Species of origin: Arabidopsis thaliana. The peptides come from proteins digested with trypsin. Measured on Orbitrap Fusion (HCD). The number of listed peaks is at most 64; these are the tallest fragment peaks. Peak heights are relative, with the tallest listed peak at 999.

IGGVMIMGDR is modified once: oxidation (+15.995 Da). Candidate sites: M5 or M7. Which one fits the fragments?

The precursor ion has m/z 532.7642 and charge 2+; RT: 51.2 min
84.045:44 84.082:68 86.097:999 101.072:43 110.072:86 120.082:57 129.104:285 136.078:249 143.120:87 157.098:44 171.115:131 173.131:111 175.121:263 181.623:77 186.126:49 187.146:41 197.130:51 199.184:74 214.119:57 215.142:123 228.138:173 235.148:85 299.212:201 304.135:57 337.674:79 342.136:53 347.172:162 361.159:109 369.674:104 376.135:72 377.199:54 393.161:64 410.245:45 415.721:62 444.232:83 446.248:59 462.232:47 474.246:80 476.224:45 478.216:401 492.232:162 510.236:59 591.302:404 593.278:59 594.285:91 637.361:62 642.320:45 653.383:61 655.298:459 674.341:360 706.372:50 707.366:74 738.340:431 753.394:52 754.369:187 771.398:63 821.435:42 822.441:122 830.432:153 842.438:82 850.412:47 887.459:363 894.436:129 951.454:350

M5, not M7, is consistent with b5 at 474.246, y4 at 478.216 and y5 at 591.302. Answer: M5 (IGGVM[Oxidation]IMGDR).

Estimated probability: 99%
Labelled peaks: 86.097 [imm L/I], 738.340 [y6], 591.302 [y5], 478.216 [y4], 887.459 [y9-CH4SO], 674.341 [y6-CH4SO], 951.454 [y9], 129.104 [internal GV-CO], 175.121 [y1], 228.138 [b3], 347.172 [y3], 830.432 [y8-CH4SO], 171.115 [b2], 894.436 [y8], 361.159 [y6-NH3++], 369.674 [y6++], 143.120 [a2], 474.246 [b5], 337.674 [y6-CH4SO++], 446.248 [a5], 304.135 [internal GVM[Oxidation]], 410.245 [b5-CH4SO], 157.098 [internal GV]